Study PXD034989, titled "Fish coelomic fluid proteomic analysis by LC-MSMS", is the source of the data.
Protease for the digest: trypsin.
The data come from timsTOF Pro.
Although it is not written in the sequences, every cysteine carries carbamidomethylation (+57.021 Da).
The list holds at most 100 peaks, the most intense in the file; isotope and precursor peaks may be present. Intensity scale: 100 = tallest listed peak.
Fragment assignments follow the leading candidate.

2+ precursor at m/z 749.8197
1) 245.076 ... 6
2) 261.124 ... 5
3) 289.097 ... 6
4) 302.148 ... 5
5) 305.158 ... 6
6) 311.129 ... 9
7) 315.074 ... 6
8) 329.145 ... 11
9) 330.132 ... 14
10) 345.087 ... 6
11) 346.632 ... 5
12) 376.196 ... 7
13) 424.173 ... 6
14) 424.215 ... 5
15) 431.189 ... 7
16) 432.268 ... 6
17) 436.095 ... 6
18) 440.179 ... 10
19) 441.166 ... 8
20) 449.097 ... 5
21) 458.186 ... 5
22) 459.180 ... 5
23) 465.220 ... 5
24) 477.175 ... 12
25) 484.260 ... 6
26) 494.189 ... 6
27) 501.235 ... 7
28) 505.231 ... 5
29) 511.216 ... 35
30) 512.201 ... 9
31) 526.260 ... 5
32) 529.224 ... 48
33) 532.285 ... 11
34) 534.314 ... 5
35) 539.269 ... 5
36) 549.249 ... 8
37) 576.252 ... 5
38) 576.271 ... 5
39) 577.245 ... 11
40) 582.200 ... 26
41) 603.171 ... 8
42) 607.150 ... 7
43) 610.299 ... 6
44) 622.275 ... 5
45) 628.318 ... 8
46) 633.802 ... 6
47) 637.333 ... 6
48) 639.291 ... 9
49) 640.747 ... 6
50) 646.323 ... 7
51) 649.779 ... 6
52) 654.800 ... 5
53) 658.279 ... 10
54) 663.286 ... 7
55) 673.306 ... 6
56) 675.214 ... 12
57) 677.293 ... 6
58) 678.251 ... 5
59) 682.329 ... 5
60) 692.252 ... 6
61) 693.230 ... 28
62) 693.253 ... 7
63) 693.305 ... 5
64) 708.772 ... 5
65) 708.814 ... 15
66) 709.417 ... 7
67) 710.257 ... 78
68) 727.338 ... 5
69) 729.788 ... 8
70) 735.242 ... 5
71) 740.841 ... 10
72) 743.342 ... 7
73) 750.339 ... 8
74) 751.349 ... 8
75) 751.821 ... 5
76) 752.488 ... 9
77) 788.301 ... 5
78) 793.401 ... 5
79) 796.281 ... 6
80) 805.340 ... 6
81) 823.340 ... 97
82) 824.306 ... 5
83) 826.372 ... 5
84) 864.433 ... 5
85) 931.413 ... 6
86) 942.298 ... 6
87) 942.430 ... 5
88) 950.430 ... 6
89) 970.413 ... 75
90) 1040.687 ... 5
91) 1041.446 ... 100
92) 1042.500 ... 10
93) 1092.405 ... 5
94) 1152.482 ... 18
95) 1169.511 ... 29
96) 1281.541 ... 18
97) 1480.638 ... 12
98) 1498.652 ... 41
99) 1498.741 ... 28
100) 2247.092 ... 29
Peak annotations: internal QC (289.097), internal AEQ (329.145), b3 (330.132), internal CCD (436.095), b4-H2O (440.179), b4-NH3 (441.166), b4 (458.186), b5-H2O (511.216), b5-NH3 (512.201), b5 (529.224), internal FLQC (549.249), y9-H2O^2+ (576.252), y4 (582.200), y10^2+ (649.779), b6-H2O (658.279), y5-H2O (692.252), y5-NH3 (693.230), y5 (710.257), y6-H2O (805.340), y6 (823.340), y7 (970.413), y8 (1041.446), y9-NH3 (1152.482), y9 (1169.511)
Peptide matches: {"EAEQAFLQCCDK": "99%"}
Mods: only the fixed ones; Molecular formula: C61H95N17O23S2; Precursor error: +1.4 ppm; Share of listed intensity explained: 52%; Backbone bonds with an ion: 7 of 11; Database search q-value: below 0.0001; Observed mass: 1497.625 Da; Order taken from the database: E1-A2, C9-K12